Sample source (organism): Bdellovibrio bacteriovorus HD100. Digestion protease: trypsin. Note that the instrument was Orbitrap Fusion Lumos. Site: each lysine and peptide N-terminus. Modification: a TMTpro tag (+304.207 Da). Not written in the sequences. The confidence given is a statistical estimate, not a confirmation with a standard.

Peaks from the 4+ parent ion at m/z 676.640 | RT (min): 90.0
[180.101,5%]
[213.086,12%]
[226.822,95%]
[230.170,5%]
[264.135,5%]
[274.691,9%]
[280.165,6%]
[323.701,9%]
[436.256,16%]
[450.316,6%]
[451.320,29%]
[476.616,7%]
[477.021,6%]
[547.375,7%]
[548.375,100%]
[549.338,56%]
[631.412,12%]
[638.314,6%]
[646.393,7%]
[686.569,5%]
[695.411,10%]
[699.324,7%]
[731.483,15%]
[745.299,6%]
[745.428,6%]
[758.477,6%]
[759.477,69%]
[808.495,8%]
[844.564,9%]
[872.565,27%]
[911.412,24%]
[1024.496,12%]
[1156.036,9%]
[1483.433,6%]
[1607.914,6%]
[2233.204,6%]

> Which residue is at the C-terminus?
Lysine [K].

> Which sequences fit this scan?
MLPLIPDPSLQSGEILM(ox)PK
Confidence: 0.99
Other contenders: none found

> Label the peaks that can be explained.
* 451.32 = y1 +K
* 548.38 = y2 +P
* 274.69 = y2²⁺
* 695.41 = y3 +M(ox)
* 808.50 = y4 +L
* 436.26 = b1 +M
* 549.34 = b2 +L
* 646.39 = b3 +P
* 759.48 = b4 +L
* 872.57 = b5 +I
* 631.41 = y3-CH4SO
* 731.48 = a4
* 844.56 = a5
* 213.09 = internal-PD
* 638.31 = internal-PDPSLQ

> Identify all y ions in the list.
y1, y2, y3 and y4.

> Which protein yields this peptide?
Uncharacterized protein (Bd2683, Q6MJT5), residues 364 to 382.